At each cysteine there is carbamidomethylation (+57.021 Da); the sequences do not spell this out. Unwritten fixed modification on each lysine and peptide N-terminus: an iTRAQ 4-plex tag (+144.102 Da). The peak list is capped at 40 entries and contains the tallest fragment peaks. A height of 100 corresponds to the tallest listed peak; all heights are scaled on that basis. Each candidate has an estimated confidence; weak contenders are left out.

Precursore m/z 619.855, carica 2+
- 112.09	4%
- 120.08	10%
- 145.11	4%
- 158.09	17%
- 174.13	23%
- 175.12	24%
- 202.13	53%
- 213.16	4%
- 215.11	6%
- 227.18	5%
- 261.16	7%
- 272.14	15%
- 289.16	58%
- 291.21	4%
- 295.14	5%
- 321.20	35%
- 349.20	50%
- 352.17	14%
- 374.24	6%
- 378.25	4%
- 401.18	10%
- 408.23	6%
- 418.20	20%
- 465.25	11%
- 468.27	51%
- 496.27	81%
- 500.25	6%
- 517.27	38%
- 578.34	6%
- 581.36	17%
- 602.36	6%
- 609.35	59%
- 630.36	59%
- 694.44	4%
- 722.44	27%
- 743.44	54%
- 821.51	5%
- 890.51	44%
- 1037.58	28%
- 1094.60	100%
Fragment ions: 175.12 y1, 289.16 y3, 418.20 y4, 517.27 y5, 630.36 y6, 743.44 y7, 890.51 y8, 1037.58 y9, 202.13 b1, 349.20 b2, 496.27 b3, 609.35 b4, 722.44 b5, 821.51 b6, 158.09 y1-NH3, 215.11 y2-NH3, 272.14 y3-NH3, 401.18 y4-NH3, 500.25 y5-NH3, 174.13 a1, 321.20 a2, 468.27 a3, 581.36 a4, 694.44 a5, 213.16 internal-LV, 227.18 internal-LL, 261.16 internal-FL, 295.14 internal-FF, 374.24 internal-FLL, 408.23 internal-FFL, 112.09 imm R-NH3, 120.08 imm F, 145.11 tag ion
Rank 1: GFFLLVEGGR 0.99
Modifications: only the fixed ones
Chemical formula: C56[13C]3H91N14[15N]O14
Calculated monoisotopic mass: 1237.6941 Da
Intensity explained: 85%
Measured neutral mass: 1237.695 Da
Stretches of unproven order: none

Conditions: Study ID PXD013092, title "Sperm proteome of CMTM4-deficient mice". Organism(s): Mus musculus. The sample: material: sperm; itraq mix: Cmtm4 knockout and wild type. The peptides come from proteins digested with trypsin. Measured on Q Exactive.